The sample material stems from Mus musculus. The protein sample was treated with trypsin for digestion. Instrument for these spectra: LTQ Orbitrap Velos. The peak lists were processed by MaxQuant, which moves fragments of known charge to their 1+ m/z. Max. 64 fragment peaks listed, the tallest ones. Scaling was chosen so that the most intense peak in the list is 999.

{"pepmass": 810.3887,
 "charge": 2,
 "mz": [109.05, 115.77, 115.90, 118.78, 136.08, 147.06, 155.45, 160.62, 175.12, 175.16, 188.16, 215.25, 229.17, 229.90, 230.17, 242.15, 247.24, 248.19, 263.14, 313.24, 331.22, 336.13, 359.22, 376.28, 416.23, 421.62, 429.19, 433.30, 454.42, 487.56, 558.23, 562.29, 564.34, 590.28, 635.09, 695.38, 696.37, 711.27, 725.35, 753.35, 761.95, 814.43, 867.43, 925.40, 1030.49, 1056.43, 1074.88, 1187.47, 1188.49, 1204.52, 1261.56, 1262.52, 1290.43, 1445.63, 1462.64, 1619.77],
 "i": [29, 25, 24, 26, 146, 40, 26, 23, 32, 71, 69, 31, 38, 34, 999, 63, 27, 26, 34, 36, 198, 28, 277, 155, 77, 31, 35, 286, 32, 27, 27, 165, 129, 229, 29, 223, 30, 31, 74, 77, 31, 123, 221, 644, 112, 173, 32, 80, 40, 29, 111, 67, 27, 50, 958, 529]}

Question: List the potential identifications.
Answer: [TMT6plex]-EGC[Propionamide]YGDMMGK[TMT6plex]
Reliability: confident
Not ruled out: n/a

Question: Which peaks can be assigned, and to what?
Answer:
376.28: y1
433.30: y2
564.34: y3
695.38: y4
867.43: y6
1030.49: y7
1204.52: y8
1261.56: y9
359.22: b1
416.23: b2
590.28: b3
753.35: b4
925.40: b6
1056.43: b7
1187.47: b8
331.22: a1
562.29: a3
725.35: a4
1619.77: parent
136.08: imm(Y)
230.17: whole tag